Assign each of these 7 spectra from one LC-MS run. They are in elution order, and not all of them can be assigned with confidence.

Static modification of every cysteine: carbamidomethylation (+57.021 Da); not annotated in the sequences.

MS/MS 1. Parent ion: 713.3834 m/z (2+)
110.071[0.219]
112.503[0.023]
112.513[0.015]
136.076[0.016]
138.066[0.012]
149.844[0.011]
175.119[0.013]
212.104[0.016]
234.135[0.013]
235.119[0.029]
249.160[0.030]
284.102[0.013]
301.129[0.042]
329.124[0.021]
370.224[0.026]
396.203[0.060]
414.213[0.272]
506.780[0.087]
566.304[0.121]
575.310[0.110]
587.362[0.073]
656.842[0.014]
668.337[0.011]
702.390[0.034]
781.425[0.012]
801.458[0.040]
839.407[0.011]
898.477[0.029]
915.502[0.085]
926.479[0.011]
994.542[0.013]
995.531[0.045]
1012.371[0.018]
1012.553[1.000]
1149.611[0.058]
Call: IYHPNVDK(gg)LGR (99%)
PTMs: a diglycine remnant of ubiquitin on K8; Bond coverage: 8 of 10
Ion assignments:
- 110.071: Imm-H
- 136.076: Imm-Y
- 175.119: y1
- 212.104: internal PN
- 235.119: internal HP
- 249.160: a2
- 301.129: internal YH
- 396.203: b3-18
- 414.213: b3
- 506.780: y8^2+
- 566.304: y9-18^2+
- 575.310: y9^2+
- 587.362: y4
- 656.842: y10^2+
- 668.337: internal PNVDK(gg)
- 702.390: y5
- 781.425: internal PNVDK(gg)L
- 801.458: y6
- 839.407: b7
- 898.477: y7-17
- 915.502: y7
- 994.542: y8-18
- 995.531: y8-17
- 1012.553: y8
- 1149.611: y9

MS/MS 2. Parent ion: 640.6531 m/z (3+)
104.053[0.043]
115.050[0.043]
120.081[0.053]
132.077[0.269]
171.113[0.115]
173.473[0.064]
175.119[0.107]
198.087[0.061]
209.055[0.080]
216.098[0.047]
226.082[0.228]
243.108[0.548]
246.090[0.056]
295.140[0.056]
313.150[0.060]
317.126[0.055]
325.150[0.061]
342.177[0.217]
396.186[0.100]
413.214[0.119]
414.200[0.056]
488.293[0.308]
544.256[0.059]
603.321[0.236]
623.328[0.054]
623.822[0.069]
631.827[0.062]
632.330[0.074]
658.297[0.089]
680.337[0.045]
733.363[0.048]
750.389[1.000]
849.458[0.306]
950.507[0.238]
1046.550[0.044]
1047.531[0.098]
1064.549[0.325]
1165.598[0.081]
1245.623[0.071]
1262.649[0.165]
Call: NQVAMNPTNTVFDAK(gg)R (99%)
PTMs: a diglycine remnant of ubiquitin on K15; Bond coverage: 13 of 15
Ion assignments:
- 104.053: Imm-M
- 120.081: Imm-F
- 171.113: internal VA
- 175.119: y1
- 198.087: internal TN-18
- 216.098: internal TN
- 226.082: b2-17
- 243.108: b2
- 246.090: internal MN
- 295.140: internal NPT-18
- 313.150: internal NPT
- 317.126: internal AMN
- 325.150: b3-17
- 342.177: b3
- 396.186: b4-17
- 413.214: b4
- 414.200: internal PTNT
- 488.293: y3
- 544.256: b5
- 603.321: y4
- 631.827: y10^2+
- 632.330: y10^2+ isotope
- 658.297: b6
- 680.337: y11-17^2+
- 733.363: y5-17
- 750.389: y5
- 849.458: y6
- 950.507: y7
- 1047.531: y8-17
- 1064.549: y8
- 1165.598: y9
- 1245.623: y10-17
- 1262.649: y10

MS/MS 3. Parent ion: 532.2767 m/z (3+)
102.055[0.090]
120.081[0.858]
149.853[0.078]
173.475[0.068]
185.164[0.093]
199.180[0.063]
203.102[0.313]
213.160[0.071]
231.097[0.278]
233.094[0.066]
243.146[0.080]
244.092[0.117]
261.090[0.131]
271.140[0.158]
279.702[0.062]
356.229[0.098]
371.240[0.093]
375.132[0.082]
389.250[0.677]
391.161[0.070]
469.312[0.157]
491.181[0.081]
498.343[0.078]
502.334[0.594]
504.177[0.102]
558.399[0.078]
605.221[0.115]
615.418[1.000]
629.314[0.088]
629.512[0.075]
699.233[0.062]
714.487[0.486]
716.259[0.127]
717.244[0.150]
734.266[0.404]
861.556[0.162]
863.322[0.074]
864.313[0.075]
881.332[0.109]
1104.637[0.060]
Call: TEMENEFVLIK(gg)K (85%); else TEMENEFVLIKK(gg) (10%)
Localization is not certain.
PTMs: a diglycine remnant of ubiquitin on K11; Bond coverage: 8 of 11
Ion assignments, taking the likeliest candidate:
- 102.055: Imm-E
- 120.081: Imm-F
- 185.164: internal VL-28
- 203.102: a2
- 213.160: internal VL
- 231.097: b2
- 233.094: internal EM-28
- 244.092: internal EN
- 261.090: internal EM
- 356.229: internal IK(gg)
- 371.240: y2-18
- 375.132: internal MEN
- 389.250: y2
- 391.161: internal NEF
- 469.312: internal LIK(gg)
- 491.181: b4
- 502.334: y3
- 504.177: internal EMEN
- 605.221: b5
- 615.418: y4
- 714.487: y5
- 716.259: b6-18
- 717.244: b6-17
- 734.266: b6
- 861.556: y6
- 863.322: b7-18
- 864.313: b7-17
- 881.332: b7
- 1104.637: y8

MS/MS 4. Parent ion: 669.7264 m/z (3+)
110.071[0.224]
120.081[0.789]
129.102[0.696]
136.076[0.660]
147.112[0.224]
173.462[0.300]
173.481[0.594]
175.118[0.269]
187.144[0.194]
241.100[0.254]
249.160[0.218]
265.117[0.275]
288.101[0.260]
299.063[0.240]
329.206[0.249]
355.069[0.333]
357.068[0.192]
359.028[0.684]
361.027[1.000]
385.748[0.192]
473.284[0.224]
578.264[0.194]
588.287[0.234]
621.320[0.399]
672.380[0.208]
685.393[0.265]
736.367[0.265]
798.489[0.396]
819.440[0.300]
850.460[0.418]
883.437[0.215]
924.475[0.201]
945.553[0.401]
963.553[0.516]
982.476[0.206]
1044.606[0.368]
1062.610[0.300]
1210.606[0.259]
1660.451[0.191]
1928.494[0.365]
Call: K(gg)SKNILFVITKPDVYK (65%); else KSK(gg)NILFVITKPDVYK (25%)
Localization is not certain.
Ion assignments, taking the likeliest candidate:
- 120.081: Imm-F
- 129.102: y1-18
- 136.076: Imm-Y
- 147.112: y1
- 473.284: b7^2+
- 621.320: y5
- 685.393: b5
- 798.489: b6
- 850.460: y7
- 945.553: b7
- 963.553: y8
- 1044.606: b8
- 1062.610: y9

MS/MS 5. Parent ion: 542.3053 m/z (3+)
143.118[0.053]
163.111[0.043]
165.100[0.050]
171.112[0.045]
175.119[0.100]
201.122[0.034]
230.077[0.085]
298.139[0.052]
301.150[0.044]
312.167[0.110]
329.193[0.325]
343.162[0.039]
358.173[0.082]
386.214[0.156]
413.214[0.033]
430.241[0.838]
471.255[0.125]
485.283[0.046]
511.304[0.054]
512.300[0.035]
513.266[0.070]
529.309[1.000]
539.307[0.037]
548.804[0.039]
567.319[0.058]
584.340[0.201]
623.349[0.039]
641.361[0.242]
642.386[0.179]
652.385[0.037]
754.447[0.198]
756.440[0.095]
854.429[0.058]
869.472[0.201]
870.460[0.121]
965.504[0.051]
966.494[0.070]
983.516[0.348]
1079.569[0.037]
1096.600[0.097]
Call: K(gg)DLIGIDNLVTPGR (99%)
PTMs: a diglycine remnant of ubiquitin on K1; Bond coverage: 11 of 13
Ion assignments:
- 143.118: internal IG-28
- 165.100: y3^2+
- 171.112: internal IG
- 175.119: y1
- 201.122: internal VT
- 230.077: internal DN
- 312.167: y3-17
- 329.193: y3
- 343.162: internal IDN
- 358.173: b2
- 413.214: y4-17
- 430.241: y4
- 471.255: b3
- 511.304: y5-18
- 529.309: y5
- 548.804: b9^2+
- 567.319: b4-17
- 584.340: b4
- 623.349: b5-18
- 641.361: b5
- 754.447: b6
- 756.440: y7
- 854.429: y8-17
- 869.472: b7
- 965.504: b8-18
- 966.494: b8-17
- 983.516: b8
- 1079.569: b9-17
- 1096.600: b9

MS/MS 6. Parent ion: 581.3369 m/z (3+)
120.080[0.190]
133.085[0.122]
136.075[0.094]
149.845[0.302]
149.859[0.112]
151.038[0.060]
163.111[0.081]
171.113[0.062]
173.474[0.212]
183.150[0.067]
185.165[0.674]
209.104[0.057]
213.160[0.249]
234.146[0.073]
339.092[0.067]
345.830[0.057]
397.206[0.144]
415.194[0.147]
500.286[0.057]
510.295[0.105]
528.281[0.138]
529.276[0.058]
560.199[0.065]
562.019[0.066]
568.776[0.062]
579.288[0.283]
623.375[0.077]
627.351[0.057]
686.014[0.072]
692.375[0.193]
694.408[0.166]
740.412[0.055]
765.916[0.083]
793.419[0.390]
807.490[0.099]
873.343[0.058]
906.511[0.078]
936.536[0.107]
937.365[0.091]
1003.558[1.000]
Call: LVINGK(gg)PITIFQER (90%)
PTMs: a diglycine remnant of ubiquitin on K6; Bond coverage: 6 of 13
Ion assignments:
- 120.080: Imm-F
- 185.165: a2
- 213.160: b2
- 415.194: y3-17
- 579.288: y4
- 692.375: y5
- 793.419: y6
- 906.511: y7
- 1003.558: y8

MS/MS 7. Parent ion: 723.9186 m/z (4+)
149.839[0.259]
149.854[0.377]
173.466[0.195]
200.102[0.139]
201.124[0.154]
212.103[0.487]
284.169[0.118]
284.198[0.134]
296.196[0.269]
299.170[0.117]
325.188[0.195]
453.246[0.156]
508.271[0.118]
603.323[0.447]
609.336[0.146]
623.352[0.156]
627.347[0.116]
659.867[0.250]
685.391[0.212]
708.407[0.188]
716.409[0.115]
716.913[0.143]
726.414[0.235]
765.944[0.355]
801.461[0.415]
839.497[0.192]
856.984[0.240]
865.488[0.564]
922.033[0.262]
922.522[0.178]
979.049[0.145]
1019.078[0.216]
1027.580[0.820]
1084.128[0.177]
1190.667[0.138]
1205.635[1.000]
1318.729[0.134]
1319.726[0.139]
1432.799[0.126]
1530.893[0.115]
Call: VTIAQGGVLPNIQAVLLPK(gg)KTESHHK (50%); else VTIAQGGVLPNIQAVLLPKK(gg)TESHHK (45%)
Localization is not certain.
Ion assignments, taking the likeliest candidate:
- 200.102: internal AQ
- 201.124: b2
- 212.103: internal PN
- 284.169: y2
- 284.198: internal AVL
- 296.196: b3-18
- 299.170: internal QAV
- 325.188: internal LPN
- 453.246: internal PNIQ
- 508.271: y4
- 603.323: y9^2+
- 609.336: b7-18
- 623.352: internal PNIQAV
- 627.347: b7
- 659.867: y10^2+
- 685.391: y17^3+
- 708.407: b8-18
- 716.409: y11^2+
- 716.913: y11^2+ isotope
- 726.414: b8
- 765.944: y12^2+
- 801.461: y13^2+
- 839.497: b9
- 856.984: y14-17^2+
- 865.488: y14^2+
- 922.033: y15^2+
- 979.049: y16^2+
- 1019.078: y17-17^2+
- 1027.580: y17^2+
- 1084.128: y18^2+
- 1190.667: y21^2+
- 1205.635: y9
- 1318.729: y10
- 1319.726: y10 isotope
- 1530.893: y12

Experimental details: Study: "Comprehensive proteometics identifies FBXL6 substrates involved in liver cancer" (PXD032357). organism=Mus musculus. Tissue ground in liquid nitrogen, lysed in 8 M urea with protease inhibitors and sonicated; proteins digested and ubiquitinated peptides enriched for label-free quantitative ubiquitomics on an Orbitrap Fusion. The sample: material: liver tissue; health: hepatocellular carcinoma. Proteins were subjected to digestion with trypsin. Data were collected with HCD fragmentation on Orbitrap Fusion.